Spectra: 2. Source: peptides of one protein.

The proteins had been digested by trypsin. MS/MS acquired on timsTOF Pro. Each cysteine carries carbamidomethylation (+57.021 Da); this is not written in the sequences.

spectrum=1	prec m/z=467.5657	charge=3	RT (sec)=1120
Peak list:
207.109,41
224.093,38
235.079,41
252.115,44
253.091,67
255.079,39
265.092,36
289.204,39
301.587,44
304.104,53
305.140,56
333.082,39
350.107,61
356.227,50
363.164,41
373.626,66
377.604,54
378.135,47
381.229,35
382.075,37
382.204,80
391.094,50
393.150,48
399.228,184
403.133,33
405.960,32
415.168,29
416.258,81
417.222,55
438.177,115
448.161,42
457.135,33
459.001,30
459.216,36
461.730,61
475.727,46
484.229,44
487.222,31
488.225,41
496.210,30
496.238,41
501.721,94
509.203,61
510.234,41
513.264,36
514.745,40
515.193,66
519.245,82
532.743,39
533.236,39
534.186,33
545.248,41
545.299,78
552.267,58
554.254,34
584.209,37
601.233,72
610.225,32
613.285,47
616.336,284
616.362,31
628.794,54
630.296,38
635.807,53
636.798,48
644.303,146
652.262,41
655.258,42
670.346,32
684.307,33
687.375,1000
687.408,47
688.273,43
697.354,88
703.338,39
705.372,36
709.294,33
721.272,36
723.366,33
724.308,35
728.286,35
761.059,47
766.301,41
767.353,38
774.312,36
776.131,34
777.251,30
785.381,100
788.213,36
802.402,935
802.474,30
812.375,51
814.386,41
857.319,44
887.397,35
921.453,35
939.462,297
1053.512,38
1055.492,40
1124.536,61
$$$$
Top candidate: IYANHDAAEQLR (prob. 0.99)
What each peak is: 253.091 -> internal HD, 399.228 -> y3-NH3, 416.258 -> y3, 545.299 -> y4, 554.254 -> y10-NH3^2, 616.336 -> y5, 644.303 -> y11^2, 670.346 -> y6-NH3, 687.375 -> y6, 767.353 -> b7-H2O, 785.381 -> y7-NH3, 802.402 -> y7, 921.453 -> y8-H2O, 939.462 -> y8, 1053.512 -> y9, 1124.536 -> y10

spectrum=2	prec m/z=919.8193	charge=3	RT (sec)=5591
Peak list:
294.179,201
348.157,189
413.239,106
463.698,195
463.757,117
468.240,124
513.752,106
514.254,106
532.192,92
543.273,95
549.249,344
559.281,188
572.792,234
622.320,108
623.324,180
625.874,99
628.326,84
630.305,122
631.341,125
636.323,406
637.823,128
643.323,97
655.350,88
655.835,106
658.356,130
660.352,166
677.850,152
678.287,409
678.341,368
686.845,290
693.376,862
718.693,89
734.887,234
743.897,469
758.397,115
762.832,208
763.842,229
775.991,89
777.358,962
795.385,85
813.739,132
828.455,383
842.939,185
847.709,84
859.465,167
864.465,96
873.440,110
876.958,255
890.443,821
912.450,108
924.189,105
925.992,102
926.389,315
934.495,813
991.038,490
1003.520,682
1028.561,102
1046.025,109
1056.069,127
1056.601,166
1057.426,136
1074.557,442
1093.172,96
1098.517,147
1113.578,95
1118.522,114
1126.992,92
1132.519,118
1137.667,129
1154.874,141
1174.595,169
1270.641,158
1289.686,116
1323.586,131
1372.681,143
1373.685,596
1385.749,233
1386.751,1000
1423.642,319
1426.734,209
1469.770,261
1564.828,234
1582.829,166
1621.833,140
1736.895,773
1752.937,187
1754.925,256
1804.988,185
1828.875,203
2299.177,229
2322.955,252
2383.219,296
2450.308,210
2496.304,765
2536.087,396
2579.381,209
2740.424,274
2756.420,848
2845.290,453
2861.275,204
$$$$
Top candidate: IM(+15.99)SLAVEHQFVTPLTALLVESEDAK (prob. 0.99)
What each peak is: 348.157 -> b3, 413.239 -> internal LAVE, 549.249 -> y5, 631.341 -> b6, 636.323 -> b11^2, 677.850 -> b12-H2O^2, 678.287 -> y6, 678.341 -> b12-NH3^2, 686.845 -> b12^2, 693.376 -> y13^2, 734.887 -> y14-H2O^2, 743.897 -> y14^2, 777.358 -> y7, 890.443 -> y8, 925.992 -> b17-NH3^2, 934.495 -> b17^2, 991.038 -> b18^2, 1003.520 -> y9, 1074.557 -> y10, 1113.578 -> y20^2, 1270.641 -> b23^2, 1372.681 -> b12, 1385.749 -> y13, 1469.770 -> y14-NH3, 1564.828 -> b14-H2O, 1582.829 -> b14, 1736.895 -> b16-H2O, 1754.925 -> b16

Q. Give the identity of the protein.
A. Inter-alpha-trypsin inhibitor heavy chain 2 (itih2, A0A8D0D569, Sander lucioperca).

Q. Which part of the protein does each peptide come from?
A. IYANHDAAEQLR (469-480), IMSLAVEHQFVTPLTALLVESEDAK (605-629).

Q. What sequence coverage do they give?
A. 37 of the 944 residues, or 4%.